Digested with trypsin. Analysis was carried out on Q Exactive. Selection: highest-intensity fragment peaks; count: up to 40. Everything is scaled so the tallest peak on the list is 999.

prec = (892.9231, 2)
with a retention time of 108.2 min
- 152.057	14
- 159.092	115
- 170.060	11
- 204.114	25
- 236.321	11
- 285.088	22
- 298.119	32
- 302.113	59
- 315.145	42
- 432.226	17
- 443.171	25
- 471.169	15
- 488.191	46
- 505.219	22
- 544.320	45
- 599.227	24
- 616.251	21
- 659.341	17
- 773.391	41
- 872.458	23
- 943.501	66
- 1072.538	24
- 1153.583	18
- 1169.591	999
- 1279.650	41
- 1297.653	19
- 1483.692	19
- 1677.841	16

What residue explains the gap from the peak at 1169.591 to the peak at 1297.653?
The spacing of 128.062 matches glutamine (Q), whose residue mass is 128.059.

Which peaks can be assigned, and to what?
544.320 -> y5; 659.341 -> y6 +D; 773.391 -> y7 +N; 872.458 -> y8 +V; 943.501 -> y9 +A; 1072.538 -> y10 +E; 1169.591 -> y11 +P; 1297.653 -> y12 +Q; 302.113 -> b2 +WD; 488.191 -> b3 +W; 616.251 -> b4 +Q; 1279.650 -> y12-H2O; 599.227 -> b4-NH3; 315.145 -> internal-WQ; 159.092 -> immonium W

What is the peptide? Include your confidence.
WDWQPEAVNDALNAR
Estimated confidence: near certain, 99%

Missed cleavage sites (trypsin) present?
Missed sites: 0.

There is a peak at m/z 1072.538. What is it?
m/z 1072.538 represents y10, namely the last 10 residues (EAVNDALNAR), charge 1+.

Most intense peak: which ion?
The signal at m/z 1169.591 is annotated y11: the last 11 residues (PEAVNDALNAR), charge 1+.